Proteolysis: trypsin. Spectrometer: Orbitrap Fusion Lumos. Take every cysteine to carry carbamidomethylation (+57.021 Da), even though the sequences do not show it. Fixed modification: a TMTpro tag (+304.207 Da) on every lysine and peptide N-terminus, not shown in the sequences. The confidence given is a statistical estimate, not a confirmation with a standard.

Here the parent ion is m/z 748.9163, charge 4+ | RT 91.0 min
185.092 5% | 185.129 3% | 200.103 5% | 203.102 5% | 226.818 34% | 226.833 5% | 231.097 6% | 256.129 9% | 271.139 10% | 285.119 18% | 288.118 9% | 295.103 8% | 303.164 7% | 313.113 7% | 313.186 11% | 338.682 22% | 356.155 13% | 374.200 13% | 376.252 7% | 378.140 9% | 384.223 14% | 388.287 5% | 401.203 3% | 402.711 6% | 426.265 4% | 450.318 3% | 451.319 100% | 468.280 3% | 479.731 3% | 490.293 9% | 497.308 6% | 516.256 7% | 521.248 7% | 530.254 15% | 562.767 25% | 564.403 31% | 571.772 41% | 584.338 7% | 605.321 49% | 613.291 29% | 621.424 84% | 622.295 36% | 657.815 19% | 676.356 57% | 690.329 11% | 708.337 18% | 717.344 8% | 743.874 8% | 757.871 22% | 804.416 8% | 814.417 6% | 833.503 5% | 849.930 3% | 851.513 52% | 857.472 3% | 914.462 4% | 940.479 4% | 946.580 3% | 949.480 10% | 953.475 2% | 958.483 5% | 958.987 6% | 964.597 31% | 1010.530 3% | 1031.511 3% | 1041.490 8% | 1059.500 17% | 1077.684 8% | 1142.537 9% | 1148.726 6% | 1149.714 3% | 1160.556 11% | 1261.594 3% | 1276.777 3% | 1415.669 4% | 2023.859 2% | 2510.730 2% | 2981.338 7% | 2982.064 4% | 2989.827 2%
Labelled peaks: 451.319 y1 +K | 564.403 y2 +L | 621.424 y3 +G | 851.513 y5 +TE | 426.265 y5²⁺ | 964.597 y6 +I | 1077.684 y7 +I | 1148.726 y8 +A | 1276.777 y9 +Q | 376.252 b1 +A | 490.293 b2 +N | 605.321 b3 +D | 676.356 b4 +A | 804.416 b6 +AG | 1059.500 b9 +D[Dehydrated]GT | 1160.556 b10 +T | 1261.594 b11 +T | 833.503 y5-H2O | 946.580 y6-H2O | 1041.490 b9-H2O | 1142.537 b10-H2O | 1415.669 b13-H2O | 1031.511 a9 | 185.092 int TT-H2O | 185.129 int LA | 200.103 int AQ | 203.102 int TT | 231.097 int TE | 271.139 int AQA | 288.118 int TEG | 313.113 int GD[Dehydrated]GT | 313.186 int LAQ | 384.223 int LAQA | 401.203 int ITEG
Suggested sequence: ANDAAGD[Dehydrated]GTTTATVLAQAIITEGLK
Assignment confidence: 0.80
Runners-up: ANDAAGDGT[Dehydrated]TTATVLAQAIITEGLK (confidence 0.05)
The site of the modification is ambiguous.
Observed mass: 2991.636 Da